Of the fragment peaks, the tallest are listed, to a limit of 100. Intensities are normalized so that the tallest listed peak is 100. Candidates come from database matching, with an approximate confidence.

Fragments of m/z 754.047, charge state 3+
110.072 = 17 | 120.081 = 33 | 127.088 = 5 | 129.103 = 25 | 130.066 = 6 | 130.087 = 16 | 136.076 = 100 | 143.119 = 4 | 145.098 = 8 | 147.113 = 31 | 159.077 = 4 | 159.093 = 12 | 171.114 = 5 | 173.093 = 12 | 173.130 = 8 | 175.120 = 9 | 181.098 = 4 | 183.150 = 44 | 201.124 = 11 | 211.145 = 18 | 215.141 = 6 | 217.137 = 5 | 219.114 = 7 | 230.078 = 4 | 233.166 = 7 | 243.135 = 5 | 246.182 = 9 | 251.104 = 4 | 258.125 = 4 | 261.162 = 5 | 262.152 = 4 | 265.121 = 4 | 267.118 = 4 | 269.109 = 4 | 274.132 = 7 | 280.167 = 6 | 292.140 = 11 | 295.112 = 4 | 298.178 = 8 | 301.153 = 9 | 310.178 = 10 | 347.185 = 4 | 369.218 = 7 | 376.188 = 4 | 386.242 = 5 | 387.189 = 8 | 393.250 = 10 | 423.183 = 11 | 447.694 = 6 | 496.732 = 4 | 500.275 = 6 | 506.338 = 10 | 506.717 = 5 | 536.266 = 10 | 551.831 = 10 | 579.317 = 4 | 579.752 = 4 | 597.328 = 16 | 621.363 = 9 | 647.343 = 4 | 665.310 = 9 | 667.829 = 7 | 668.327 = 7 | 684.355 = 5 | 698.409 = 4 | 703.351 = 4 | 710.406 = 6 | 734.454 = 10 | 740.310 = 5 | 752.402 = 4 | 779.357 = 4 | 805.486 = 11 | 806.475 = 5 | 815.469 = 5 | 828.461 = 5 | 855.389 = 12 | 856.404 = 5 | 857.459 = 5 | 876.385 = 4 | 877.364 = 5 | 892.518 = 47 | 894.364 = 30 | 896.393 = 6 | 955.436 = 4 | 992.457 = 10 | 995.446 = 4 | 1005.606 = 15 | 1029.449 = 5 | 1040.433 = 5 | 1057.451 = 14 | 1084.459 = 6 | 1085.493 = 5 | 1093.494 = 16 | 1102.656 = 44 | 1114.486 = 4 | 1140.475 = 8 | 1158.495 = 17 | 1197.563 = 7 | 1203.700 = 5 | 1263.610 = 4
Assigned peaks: {"y1": 147.113, "y2": 246.182, "y3": 393.250, "y4": 506.338, "y5": 621.363, "y6": 734.454, "y7": 805.486, "y8": 892.518, "y9": 1005.606, "y10": 1102.656, "y10++": 551.831, "y11": 1203.700, "b3": 292.140, "b4": 423.183, "b5": 536.266, "b6": 665.310, "b7": 779.357, "b8++": 447.694, "b9": 1057.451, "b10": 1158.495, "b10++": 579.752, "y1-H2O": 129.103, "y1-NH3": 130.087, "b3-H2O": 274.132, "b8-NH3": 877.364, "b10-H2O": 1140.475, "a2": 127.088, "a9": 1029.449, "int. SA": 159.077, "int. LS-CO": 173.130, "int. PL-CO": 183.150, "int. LS": 201.124, "int. PL": 211.145, "int. IE-CO": 215.141, "int. ND": 230.078, "int. IF-CO": 233.166, "int. IE": 243.135, "int. IF": 261.162, "int. YT": 265.121, "int. HM": 269.109, "int. PLS-H2O": 280.167, "int. PLS": 298.178, "int. PLSA": 369.218, "int. DIF": 376.188, "int. SALD": 387.189, "int. PLSALD": 597.328, "immonium H": 110.072, "immonium F": 120.081, "immonium Y": 136.076}
What it could be: {"GPHMIENDYTPLSALDIFVK": "99%"}
Chemical formula: C103H158N24O31S | Monoisotopic mass: 2259.1246 Da | Matched intensity: 68% | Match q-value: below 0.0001 | Precursor neutral mass: 2259.119 Da | Order taken from the database: G1-H3

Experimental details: Proteins were digested with trypsin. Fragmentation | HCD.